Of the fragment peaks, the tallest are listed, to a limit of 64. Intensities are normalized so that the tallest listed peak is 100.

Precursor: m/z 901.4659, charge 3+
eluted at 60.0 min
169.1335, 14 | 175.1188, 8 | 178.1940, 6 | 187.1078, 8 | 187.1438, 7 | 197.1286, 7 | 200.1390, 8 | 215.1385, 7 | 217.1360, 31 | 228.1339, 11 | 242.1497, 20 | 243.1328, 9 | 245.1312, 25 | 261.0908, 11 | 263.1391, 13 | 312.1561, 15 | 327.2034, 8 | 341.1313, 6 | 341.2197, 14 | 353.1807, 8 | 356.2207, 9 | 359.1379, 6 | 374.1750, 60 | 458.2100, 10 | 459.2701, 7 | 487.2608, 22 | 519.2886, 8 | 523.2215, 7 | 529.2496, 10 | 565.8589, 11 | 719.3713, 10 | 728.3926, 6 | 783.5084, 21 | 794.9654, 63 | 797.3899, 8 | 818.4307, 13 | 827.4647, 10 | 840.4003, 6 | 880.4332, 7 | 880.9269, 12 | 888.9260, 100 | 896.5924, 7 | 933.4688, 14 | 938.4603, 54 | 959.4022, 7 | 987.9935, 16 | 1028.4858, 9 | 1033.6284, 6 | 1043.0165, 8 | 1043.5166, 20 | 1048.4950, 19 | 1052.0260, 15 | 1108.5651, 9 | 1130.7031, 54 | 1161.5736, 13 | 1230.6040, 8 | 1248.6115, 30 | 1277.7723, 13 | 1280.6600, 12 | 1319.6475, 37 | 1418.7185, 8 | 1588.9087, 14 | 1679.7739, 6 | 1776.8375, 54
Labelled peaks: y4 519.2886, y6 719.3713, y7 818.4307, y8 933.4688, y9 1048.4950, y10 1161.5736, y11 1248.6115, y12 1319.6475, y13 1418.7185, y15 1679.7739, y15++ 840.4003, y16 1776.8375, y16++ 888.9260, y17++ 938.4603, y18++ 987.9935, y19++ 1052.0260, y20++ 1108.5651, b2 245.1312, b3 374.1750, b4 487.2608, b6 728.3926, b7 827.4647, y11-H2O 1230.6040, y19-H2O++ 1043.0165, y19-NH3++ 1043.5166, a2 217.1360, int VP-CO 169.1335, int VP 197.1286, int QV-CO 200.1390, int EL-CO 215.1385, int QV 228.1339, int LQ 242.1497, int EL 243.1328, int ME 261.0908, int QVV 327.2034, int LQV 341.2197, int ELL 356.2207, int PSC(+71.04) 359.1379, int VPSC(+71.04) 458.2100
Matches:
1. IMELLQVVPSC(+71.04)VASLDDVAETDRK (confidence 75%)

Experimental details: The sample was prepared from Homo sapiens. Conditions of this sample: strain: HEK-293T; material: cells; genotype: Flag empty vector; treatment: anti-Flag immunoprecipitation; time: 48 h after transfection; extract: Flag M2-agarose pull-down, SDS-PAGE. The proteins underwent trypsin digestion. Spectra from Orbitrap Fusion Lumos, fragmentation method HCD.